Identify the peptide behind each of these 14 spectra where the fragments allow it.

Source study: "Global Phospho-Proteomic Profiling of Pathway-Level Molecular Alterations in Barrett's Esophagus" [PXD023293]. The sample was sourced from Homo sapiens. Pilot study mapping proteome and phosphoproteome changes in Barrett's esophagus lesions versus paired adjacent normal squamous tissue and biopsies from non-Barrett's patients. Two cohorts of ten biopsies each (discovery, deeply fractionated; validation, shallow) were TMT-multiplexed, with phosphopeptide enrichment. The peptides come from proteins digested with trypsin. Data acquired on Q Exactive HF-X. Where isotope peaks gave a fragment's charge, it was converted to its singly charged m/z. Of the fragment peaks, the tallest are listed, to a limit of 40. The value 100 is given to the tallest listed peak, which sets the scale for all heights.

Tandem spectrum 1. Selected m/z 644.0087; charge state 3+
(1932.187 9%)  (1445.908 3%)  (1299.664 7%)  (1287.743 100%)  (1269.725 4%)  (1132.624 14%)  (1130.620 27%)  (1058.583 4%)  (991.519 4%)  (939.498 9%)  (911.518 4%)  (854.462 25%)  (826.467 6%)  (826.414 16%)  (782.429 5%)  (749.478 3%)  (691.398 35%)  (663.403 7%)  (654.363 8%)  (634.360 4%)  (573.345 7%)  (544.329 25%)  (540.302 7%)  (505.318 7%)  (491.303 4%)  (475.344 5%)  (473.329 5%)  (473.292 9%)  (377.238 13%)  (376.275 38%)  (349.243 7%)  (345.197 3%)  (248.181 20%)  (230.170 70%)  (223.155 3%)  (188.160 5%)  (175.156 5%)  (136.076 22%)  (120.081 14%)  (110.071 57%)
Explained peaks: 110.071 = Imm-H, 120.081 = Imm-F, 136.076 = Imm-Y, 230.170 = cleaved tag, 376.275 = y1, 473.292 = b3, 491.303 = y2, 544.329 = b4, 654.363 = y3, 663.403 = a5, 691.398 = b5, 826.414 = y5, 826.467 = a6, 854.462 = b6, 939.498 = y6, 991.519 = b7
Proposed peptide: (+229.16)-SGVAFYHLGDYDK(+229.16) [99%]

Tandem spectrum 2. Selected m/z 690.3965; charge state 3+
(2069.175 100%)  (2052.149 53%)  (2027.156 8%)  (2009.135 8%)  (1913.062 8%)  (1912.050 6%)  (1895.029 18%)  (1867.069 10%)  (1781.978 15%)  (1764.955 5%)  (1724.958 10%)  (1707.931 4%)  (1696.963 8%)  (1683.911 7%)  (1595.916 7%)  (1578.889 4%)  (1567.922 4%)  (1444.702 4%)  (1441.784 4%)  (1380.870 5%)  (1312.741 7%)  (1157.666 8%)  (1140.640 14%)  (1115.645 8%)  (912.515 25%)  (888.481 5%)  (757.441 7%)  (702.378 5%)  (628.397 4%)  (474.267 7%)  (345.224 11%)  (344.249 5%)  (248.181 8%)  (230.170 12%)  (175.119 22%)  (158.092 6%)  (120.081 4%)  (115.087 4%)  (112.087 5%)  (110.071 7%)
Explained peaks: 112.087 = Imm-R-NH3, 158.092 = y1-NH3, 175.119 = y1, 230.170 = cleaved tag, 345.224 = y3, 474.267 = y4, 628.397 = b3, 702.378 = y6, 757.441 = b4, 888.481 = b5, 912.515 = y8, 1140.640 = b7-NH3, 1157.666 = b7, 1312.741 = y11, 1441.784 = y12, 1567.922 = a11, 1578.889 = b11-NH3, 1595.916 = b11, 1683.911 = y14, 1696.963 = a12, 1707.931 = b12-NH3, 1724.958 = b12, 1764.955 = b13-NH3, 1781.978 = b13, 2069.175 = p
Proposed peptide: (+229.16)-RLEEMLRPLVEEGLR [99%]

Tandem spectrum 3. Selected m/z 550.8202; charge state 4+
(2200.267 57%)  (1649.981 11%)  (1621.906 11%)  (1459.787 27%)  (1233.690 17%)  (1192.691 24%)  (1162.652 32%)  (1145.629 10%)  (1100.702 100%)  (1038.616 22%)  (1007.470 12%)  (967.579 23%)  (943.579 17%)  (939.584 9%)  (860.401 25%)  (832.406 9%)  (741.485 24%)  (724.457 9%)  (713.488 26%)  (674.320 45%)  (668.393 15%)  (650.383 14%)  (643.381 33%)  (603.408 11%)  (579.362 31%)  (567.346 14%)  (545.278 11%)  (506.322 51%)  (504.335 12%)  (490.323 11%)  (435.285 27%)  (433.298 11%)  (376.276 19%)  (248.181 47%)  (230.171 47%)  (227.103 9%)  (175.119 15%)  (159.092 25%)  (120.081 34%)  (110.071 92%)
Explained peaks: 175.119 = y1, 230.171 = cleaved tag, 579.362 = y5, 713.488 = a4, 724.457 = b4-NH3, 741.485 = b4, 939.584 = a6, 967.579 = b6, 1038.616 = b7, 1145.629 = y10-NH3, 1162.652 = y10, 1192.691 = b9, 1233.690 = y11, 1459.787 = y13, 1621.906 = b12, 2200.267 = p
Proposed peptide: (+229.16)-RLLEPEAPGLC(+57.02)RPPLPR [90%]

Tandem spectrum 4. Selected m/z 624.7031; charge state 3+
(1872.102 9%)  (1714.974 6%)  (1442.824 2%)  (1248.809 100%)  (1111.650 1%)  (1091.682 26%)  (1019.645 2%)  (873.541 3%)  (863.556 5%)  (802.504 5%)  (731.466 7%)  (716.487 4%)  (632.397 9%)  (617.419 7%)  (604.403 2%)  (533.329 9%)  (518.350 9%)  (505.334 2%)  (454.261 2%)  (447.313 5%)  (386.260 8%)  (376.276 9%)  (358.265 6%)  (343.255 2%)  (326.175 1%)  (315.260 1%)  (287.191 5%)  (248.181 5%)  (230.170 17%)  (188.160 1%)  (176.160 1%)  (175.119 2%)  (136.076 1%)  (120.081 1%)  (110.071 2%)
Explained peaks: 175.119 = y1, 230.170 = cleaved tag, 1442.824 = b8, 1872.102 = p
Proposed peptide: (+229.16)-ELEK(+229.16)ELQNVVGR [60%] / (+229.16)-QAARMAASLGRQLLR with an M+1 precursor [10%]
The fragments do not clearly separate these candidates.

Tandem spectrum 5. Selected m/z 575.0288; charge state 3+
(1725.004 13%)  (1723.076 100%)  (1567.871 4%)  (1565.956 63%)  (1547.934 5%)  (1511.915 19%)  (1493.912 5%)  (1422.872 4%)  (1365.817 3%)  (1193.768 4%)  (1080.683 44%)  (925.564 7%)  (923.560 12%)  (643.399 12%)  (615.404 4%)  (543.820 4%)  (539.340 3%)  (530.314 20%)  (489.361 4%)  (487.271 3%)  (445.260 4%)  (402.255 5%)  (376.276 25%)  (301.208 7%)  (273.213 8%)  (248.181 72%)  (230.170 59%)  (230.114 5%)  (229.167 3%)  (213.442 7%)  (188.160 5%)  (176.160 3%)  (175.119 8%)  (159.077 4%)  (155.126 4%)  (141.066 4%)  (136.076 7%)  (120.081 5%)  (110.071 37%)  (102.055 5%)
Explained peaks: 136.076 = Imm-Y, 230.170 = cleaved tag, 273.213 = a1, 301.208 = b1, 376.276 = y1, 402.255 = b2, 530.314 = b3, 615.404 = a4, 643.399 = b4, 1080.683 = y5, 1193.768 = y6, 1422.872 = y8, 1723.076 = p
Proposed peptide: (+229.16)-ATQIPSYK(+229.16)K(+229.16) [98%]

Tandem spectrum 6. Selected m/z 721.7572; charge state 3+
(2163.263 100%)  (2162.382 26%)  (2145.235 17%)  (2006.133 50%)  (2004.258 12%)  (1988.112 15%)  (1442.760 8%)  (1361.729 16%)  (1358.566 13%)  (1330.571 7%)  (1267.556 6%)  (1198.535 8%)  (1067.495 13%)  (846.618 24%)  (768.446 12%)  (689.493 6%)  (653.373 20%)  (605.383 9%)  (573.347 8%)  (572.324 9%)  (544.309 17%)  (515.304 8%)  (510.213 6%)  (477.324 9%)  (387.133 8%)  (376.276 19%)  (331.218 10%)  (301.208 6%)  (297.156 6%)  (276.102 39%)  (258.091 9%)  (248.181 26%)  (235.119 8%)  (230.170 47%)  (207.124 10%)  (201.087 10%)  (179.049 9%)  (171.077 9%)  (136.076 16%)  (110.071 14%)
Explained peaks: 230.170 = cleaved tag, 331.218 = b1, 376.276 = y1, 573.347 = b3, 846.618 = y3, 2163.263 = p
Proposed peptide: (+229.16)-TIESANQQTDK(+229.16)LK(+229.16) [90%]

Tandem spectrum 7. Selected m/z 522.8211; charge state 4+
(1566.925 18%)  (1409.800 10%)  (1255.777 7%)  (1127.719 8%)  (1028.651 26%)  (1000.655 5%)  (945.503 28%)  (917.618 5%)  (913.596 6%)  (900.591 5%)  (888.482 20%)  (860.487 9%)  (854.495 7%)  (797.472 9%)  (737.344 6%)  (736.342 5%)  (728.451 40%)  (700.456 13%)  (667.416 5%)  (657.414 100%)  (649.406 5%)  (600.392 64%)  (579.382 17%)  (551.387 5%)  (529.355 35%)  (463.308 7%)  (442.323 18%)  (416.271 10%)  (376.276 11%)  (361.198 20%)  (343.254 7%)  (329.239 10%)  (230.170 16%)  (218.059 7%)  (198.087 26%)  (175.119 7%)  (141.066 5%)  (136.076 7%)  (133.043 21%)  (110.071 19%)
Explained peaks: 230.170 = cleaved tag, 376.276 = y1, 463.308 = y2, 900.591 = b4, 1000.655 = a5, 1028.651 = b5, 1127.719 = b6, 1255.777 = b7
Proposed peptide: (+229.16)-K(+229.16)LEAQVQELQSK(+229.16) [85%]

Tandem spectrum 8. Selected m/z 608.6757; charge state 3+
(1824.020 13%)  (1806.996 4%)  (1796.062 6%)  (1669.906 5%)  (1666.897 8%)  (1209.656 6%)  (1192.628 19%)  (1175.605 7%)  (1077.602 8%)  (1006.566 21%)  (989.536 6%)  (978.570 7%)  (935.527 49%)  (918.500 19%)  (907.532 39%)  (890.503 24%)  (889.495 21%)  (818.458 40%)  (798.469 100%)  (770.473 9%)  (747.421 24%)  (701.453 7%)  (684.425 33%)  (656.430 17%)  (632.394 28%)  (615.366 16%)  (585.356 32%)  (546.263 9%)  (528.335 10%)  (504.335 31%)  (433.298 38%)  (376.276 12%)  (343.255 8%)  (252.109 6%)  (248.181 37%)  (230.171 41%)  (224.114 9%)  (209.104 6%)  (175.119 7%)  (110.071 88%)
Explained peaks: 110.071 = Imm-H, 209.104 = internal HA, 224.114 = internal NH-CO, 230.171 = cleaved tag, 252.109 = internal NH, 343.255 = b1, 376.276 = y1, 433.298 = y2, 504.335 = y3, 528.335 = b3, 585.356 = b4, 615.366 = y4-NH3, 632.394 = y4, 656.430 = a5, 684.425 = b5, 747.421 = y5, 770.473 = a6, 798.469 = b6, 818.458 = y6, 889.495 = y7, 890.503 = y7 isotope, 907.532 = a7, 918.500 = b7-NH3, 935.527 = b7, 978.570 = a8, 989.536 = b8-NH3, 1006.566 = b8, 1077.602 = b9, 1175.605 = b10-NH3, 1192.628 = b10, 1824.020 = p
Proposed peptide: (+229.16)-LGQGVNHAADQAGK(+229.16) [99%]

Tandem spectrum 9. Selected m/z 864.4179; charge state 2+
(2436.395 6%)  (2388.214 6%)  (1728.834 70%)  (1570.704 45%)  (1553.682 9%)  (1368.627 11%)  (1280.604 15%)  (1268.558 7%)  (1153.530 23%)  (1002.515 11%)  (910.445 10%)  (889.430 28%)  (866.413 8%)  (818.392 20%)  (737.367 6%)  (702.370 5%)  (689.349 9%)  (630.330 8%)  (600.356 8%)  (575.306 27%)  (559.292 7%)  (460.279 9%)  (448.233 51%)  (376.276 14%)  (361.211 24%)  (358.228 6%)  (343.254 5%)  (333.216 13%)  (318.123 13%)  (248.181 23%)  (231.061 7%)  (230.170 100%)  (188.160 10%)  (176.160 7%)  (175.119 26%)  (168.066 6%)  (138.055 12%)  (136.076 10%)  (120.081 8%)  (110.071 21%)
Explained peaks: 120.081 = Imm-F, 175.119 = y1, 230.170 = cleaved tag, 689.349 = b5, 818.392 = b6, 889.430 = b7, 910.445 = y8
Proposed peptide: (+229.16)-GM(+15.99)PTGEAMVAFESR [90%]

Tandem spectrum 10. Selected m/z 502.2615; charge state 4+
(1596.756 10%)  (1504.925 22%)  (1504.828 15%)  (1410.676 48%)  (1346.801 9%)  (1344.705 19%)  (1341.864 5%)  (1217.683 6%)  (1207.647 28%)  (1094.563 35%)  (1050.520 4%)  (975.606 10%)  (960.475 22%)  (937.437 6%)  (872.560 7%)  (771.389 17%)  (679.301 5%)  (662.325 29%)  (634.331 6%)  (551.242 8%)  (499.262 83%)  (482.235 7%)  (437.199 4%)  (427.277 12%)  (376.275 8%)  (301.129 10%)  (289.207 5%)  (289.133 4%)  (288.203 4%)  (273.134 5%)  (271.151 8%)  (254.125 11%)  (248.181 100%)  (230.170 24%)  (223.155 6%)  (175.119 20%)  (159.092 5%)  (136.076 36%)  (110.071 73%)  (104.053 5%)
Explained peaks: 104.053 = Imm-M, 110.071 = Imm-H, 136.076 = Imm-Y, 175.119 = y1, 230.170 = cleaved tag, 289.133 = y2-NH3, 437.199 = y3, 551.242 = y4, 679.301 = y5, 960.475 = y8-H2O
Proposed peptide: (+229.16)-NRLDYHISVQNMMR [90%]

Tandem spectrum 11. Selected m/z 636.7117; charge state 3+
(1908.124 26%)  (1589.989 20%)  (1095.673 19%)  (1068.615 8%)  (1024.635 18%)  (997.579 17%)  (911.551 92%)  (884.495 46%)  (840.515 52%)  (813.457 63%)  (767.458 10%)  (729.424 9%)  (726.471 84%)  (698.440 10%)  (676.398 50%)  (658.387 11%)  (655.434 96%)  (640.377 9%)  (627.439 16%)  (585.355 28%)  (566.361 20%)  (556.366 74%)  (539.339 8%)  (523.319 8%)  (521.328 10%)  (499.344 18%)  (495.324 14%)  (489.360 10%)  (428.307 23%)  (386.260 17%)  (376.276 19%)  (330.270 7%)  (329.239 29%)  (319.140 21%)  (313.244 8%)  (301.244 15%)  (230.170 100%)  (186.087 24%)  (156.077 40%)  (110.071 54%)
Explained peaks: 110.071 = Imm-H, 156.077 = y1, 186.087 = internal AN, 230.170 = cleaved tag, 301.244 = a1, 319.140 = y2, 329.239 = b1, 428.307 = b2, 495.324 = internal HK(+229.16), 499.344 = b3, 521.328 = internal K(+229.16)Y, 556.366 = b4, 566.361 = internal AHK(+229.16), 627.439 = a5, 655.434 = b5, 658.387 = y3-H2O, 676.398 = y3, 726.471 = b6, 729.424 = internal AHK(+229.16)Y, 813.457 = y4, 840.515 = b7, 884.495 = y5, 911.551 = b8, 997.579 = y6, 1024.635 = b9, 1068.615 = y7, 1095.673 = b10, 1589.989 = b12, 1908.124 = p
Proposed peptide: (+229.16)-VVAGVANALAHK(+229.16)YH [99%]

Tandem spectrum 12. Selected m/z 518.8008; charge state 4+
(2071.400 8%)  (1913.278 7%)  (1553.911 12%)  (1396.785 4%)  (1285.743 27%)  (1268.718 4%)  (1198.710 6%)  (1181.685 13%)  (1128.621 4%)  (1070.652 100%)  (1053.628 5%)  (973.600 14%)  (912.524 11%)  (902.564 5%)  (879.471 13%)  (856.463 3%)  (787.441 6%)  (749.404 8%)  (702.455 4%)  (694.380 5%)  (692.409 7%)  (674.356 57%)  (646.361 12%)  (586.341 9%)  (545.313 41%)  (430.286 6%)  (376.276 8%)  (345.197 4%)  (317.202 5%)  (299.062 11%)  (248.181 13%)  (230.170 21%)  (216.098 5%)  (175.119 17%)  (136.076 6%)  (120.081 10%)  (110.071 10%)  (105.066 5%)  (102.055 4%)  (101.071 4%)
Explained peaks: 101.071 = Imm-Q, 102.055 = Imm-E, 175.119 = y1, 216.098 = internal SQ, 230.170 = cleaved tag, 317.202 = b1, 430.286 = b2, 545.313 = b3, 646.361 = a4, 674.356 = b4, 787.441 = b5, 856.463 = b6-H2O, 902.564 = y5, 973.600 = y6, 1053.628 = y7-NH3, 1070.652 = y7, 1181.685 = y8-NH3, 1198.710 = y8, 1268.718 = y9-NH3, 1285.743 = y9
Proposed peptide: (+229.16)-SLDEISQPAQELK(+229.16)R [99%]

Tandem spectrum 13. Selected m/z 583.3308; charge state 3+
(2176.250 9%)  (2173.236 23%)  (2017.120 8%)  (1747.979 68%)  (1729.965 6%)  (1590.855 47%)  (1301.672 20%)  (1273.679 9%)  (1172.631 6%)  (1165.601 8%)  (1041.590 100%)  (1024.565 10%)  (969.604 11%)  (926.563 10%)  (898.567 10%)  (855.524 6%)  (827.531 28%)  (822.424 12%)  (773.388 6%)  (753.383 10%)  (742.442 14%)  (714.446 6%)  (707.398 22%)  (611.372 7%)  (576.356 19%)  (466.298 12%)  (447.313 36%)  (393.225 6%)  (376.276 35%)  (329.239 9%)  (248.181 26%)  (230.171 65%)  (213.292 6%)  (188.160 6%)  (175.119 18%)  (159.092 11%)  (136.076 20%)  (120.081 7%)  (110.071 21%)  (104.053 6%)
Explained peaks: 104.053 = Imm-M, 230.171 = cleaved tag, 376.276 = y1, 447.313 = y2, 576.356 = y3, 611.372 = b3-NH3, 707.398 = y4, 714.446 = a4, 742.442 = b4, 822.424 = y5, 827.531 = a5, 855.524 = b5, 898.567 = a6, 926.563 = b6, 1024.565 = b7-NH3, 1041.590 = b7, 1172.631 = b8, 1273.679 = a9, 1301.672 = b9, 1747.979 = p
Proposed peptide: (+229.16)-LRENLADMEAK(+229.16) [99%]

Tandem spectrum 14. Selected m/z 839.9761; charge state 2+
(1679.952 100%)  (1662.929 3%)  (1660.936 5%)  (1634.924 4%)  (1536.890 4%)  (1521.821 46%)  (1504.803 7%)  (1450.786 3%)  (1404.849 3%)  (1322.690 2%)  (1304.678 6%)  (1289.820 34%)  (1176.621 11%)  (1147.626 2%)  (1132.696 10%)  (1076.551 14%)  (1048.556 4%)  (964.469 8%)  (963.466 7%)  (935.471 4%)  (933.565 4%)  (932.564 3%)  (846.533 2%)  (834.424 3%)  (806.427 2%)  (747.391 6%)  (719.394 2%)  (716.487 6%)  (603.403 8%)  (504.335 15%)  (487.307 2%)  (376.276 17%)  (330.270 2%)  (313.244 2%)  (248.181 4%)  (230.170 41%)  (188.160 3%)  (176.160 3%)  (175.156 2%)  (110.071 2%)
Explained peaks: 230.170 = cleaved tag, 376.276 = y1, 487.307 = y2-NH3, 504.335 = y2, 603.403 = y3, 716.487 = y4, 719.394 = a4, 747.391 = b4, 806.427 = a5, 834.424 = b5, 932.564 = y6, 935.471 = a6, 963.466 = b6, 964.469 = b6 isotope, 1048.556 = a7, 1076.551 = b7, 1289.820 = y7, 1404.849 = y8
Proposed peptide: (+42.01)-TMDK(+229.16)SELVQK(+229.16) [99%]